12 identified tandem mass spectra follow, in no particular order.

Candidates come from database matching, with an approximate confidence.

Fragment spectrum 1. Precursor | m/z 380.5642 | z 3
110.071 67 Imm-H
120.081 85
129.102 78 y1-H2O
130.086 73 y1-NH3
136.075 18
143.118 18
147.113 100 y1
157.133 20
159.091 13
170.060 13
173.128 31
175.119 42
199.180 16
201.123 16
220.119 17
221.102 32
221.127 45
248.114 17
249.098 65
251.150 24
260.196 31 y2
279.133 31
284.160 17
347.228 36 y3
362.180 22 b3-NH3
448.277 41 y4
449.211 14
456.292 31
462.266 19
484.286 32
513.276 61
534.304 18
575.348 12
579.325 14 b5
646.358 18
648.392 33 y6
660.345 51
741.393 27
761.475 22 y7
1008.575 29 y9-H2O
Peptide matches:
#1 LQHLSLTSIK (99%)
PTMs: none | Precursor mass error: -0.2 ppm | Precursor neutral mass: 1138.671 Da | Residues whose order the peaks leave open: L1-H3

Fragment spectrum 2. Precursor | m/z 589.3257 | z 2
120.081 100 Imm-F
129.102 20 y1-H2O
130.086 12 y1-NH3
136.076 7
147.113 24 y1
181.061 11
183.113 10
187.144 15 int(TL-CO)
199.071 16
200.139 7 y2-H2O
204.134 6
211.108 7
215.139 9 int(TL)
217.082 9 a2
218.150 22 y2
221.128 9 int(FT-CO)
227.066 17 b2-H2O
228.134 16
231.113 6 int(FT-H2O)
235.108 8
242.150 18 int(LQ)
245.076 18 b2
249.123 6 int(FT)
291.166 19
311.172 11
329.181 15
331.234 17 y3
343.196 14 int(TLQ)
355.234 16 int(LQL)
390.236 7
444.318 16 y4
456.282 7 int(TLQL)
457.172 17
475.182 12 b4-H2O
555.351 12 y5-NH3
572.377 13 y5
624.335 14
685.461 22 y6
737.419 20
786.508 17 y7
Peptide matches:
#1 EDFTLQLLAK (99%)
PTMs: none | Precursor mass error: -1.9 ppm | Precursor neutral mass: 1176.637 Da | Residues whose order the peaks leave open: E1-D2

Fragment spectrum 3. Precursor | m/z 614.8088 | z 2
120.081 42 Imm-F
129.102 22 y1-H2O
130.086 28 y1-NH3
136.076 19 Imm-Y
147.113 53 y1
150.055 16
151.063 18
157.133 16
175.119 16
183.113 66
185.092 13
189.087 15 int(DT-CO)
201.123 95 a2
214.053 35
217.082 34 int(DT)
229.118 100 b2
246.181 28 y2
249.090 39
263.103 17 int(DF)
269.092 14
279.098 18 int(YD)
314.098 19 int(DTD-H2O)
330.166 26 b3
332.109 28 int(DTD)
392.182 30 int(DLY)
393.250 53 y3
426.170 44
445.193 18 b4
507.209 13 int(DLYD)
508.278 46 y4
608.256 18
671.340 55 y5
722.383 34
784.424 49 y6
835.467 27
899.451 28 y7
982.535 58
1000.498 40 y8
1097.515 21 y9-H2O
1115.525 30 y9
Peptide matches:
#1 LDTDLYDFVK (99%)
PTMs: none | Precursor mass error: +0.6 ppm | Precursor neutral mass: 1227.603 Da | Residues whose order the peaks leave open: none

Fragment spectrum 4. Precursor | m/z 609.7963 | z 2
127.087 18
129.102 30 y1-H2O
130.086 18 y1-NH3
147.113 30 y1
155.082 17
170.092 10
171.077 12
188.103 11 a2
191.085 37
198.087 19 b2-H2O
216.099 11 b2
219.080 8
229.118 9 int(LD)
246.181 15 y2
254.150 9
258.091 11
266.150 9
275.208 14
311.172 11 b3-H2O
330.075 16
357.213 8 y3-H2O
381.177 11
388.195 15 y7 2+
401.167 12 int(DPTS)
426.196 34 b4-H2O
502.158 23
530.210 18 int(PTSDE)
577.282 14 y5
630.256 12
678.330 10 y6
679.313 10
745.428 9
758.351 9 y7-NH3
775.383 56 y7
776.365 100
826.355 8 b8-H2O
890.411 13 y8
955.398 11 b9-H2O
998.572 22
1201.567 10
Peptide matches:
#1 QSLDPTSDEVK (99%)
PTMs: none | Precursor mass error: +0.4 ppm | Precursor neutral mass: 1217.578 Da | Residues whose order the peaks leave open: Q1-S2, S7-E9

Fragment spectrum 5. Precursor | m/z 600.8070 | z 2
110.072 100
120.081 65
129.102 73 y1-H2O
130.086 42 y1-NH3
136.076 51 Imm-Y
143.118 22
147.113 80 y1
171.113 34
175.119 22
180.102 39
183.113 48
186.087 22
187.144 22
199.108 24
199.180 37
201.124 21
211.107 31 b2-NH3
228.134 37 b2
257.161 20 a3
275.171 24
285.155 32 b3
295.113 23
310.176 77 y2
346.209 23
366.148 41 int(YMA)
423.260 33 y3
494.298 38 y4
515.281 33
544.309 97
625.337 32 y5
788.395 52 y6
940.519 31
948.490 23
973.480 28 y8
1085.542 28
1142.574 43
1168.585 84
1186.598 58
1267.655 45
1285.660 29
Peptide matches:
#1 INGQYMALYK (99%)
PTMs: none | Precursor mass error: -1.2 ppm | Precursor neutral mass: 1199.599 Da | Residues whose order the peaks leave open: I1-N2

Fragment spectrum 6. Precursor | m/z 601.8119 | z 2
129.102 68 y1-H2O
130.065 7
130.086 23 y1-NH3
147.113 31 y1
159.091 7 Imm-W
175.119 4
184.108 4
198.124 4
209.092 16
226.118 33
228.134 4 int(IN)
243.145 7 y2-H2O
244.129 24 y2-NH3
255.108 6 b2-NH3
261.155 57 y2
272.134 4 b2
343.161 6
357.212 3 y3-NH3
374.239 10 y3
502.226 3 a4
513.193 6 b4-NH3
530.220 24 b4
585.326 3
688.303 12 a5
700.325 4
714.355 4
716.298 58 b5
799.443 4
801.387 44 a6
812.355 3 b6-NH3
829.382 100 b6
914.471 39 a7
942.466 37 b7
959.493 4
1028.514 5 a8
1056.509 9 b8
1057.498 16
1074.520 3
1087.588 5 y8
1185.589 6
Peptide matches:
#1 DREEWLINK (99%)
PTMs: none | Precursor mass error: +0.1 ppm | Precursor neutral mass: 1201.609 Da | Residues whose order the peaks leave open: none

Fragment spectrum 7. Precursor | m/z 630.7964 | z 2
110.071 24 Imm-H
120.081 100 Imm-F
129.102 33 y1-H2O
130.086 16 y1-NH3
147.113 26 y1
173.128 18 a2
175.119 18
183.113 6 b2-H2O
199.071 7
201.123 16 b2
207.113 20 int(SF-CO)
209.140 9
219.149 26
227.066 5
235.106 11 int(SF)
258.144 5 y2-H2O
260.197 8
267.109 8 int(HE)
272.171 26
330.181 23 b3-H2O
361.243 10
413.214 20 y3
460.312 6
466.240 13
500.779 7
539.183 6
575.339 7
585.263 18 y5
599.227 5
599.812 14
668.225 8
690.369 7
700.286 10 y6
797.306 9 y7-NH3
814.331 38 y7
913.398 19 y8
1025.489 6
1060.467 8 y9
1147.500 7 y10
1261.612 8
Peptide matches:
#1 LSFVNDGDHEK (99%)
PTMs: none | Precursor mass error: +0.0 ppm | Precursor neutral mass: 1259.578 Da | Residues whose order the peaks leave open: G7-D8, H9-E10

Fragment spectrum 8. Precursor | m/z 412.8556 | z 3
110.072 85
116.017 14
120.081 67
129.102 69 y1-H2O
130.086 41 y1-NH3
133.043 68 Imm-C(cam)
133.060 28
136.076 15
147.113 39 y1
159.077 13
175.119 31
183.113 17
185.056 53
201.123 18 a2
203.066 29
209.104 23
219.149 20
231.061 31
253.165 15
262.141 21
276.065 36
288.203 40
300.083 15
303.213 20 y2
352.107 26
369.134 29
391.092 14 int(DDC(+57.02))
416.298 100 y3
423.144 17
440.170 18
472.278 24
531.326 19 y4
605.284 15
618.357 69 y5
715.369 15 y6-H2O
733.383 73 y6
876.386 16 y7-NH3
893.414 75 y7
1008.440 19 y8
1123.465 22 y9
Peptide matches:
#1 IDDC(+57.02)DSDIRK (99%)
PTMs: carbamidomethylation on C4 | Precursor mass error: -0.2 ppm | Precursor neutral mass: 1235.545 Da | Residues whose order the peaks leave open: none

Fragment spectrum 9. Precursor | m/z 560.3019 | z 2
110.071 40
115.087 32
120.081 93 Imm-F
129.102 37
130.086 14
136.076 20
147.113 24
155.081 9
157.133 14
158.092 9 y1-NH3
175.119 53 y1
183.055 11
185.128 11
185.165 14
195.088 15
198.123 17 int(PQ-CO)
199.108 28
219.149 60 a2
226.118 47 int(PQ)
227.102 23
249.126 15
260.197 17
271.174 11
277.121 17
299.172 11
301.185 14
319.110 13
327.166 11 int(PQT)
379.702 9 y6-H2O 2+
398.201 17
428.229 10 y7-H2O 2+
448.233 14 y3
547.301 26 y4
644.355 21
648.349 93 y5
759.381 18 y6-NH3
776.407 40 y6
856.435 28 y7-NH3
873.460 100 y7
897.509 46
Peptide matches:
#1 FVPQTVLC(+57.02)R (99%)
PTMs: carbamidomethylation on C8 | Precursor mass error: -1.3 ppm | Precursor neutral mass: 1118.589 Da | Residues whose order the peaks leave open: F1-V2, L7-C8

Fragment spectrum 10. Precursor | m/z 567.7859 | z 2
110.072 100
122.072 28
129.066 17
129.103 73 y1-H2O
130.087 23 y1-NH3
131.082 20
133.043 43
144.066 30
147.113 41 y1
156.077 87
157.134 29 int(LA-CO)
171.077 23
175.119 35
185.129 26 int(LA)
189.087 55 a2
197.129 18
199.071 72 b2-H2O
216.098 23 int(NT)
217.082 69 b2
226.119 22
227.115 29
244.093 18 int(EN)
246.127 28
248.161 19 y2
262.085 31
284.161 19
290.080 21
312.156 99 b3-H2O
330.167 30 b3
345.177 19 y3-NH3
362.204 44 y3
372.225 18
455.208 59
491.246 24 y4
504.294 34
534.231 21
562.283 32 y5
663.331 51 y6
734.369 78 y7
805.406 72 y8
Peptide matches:
#1 DTLAATAENTK (99%)
PTMs: none | Precursor mass error: +0.7 ppm | From protein: Perilipin-4 isoform X1 (LOC118268825, A0A9R0E3V7) | Precursor neutral mass: 1133.557 Da | Residues whose order the peaks leave open: D1-T2

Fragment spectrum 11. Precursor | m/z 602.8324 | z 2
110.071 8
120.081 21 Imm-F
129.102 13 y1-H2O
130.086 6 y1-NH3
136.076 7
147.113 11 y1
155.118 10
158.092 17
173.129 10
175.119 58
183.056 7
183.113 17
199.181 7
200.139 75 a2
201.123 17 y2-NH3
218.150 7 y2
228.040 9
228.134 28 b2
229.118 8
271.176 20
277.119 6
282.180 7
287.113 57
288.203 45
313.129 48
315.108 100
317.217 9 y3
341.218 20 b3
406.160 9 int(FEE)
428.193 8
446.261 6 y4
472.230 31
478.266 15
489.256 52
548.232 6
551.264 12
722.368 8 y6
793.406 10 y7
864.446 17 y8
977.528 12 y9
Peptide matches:
#1 NLLAAFEEVAK (99%)
PTMs: none | Precursor mass error: +0.3 ppm | Precursor neutral mass: 1203.650 Da | Residues whose order the peaks leave open: N1-L2, F6-E7

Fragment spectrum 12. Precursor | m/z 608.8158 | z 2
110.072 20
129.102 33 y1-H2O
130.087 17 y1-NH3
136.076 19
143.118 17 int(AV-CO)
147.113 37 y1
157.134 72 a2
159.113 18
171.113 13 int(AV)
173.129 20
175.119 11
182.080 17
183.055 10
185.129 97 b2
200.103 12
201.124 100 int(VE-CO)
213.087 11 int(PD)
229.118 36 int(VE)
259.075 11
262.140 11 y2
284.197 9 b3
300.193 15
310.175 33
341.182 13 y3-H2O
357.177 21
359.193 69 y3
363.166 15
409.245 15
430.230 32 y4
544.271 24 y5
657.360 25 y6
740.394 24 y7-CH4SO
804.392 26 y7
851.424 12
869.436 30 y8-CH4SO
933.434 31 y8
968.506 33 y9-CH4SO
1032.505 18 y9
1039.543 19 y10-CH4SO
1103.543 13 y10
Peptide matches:
#1 IAVEM(+15.99)LNAPDK (99%)
PTMs: oxidation on M5 | Precursor mass error: +0.1 ppm | Precursor neutral mass: 1215.617 Da | Residues whose order the peaks leave open: none

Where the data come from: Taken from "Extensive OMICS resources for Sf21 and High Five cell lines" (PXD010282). Species in the dataset: Spodoptera frugiperda and Trichoplusia ni. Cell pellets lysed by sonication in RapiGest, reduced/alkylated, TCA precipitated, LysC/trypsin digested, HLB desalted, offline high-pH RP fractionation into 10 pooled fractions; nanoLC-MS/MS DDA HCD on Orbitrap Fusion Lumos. Digestion enzyme: trypsin. The software merged each recognised isotope cluster into one peak at charge 1.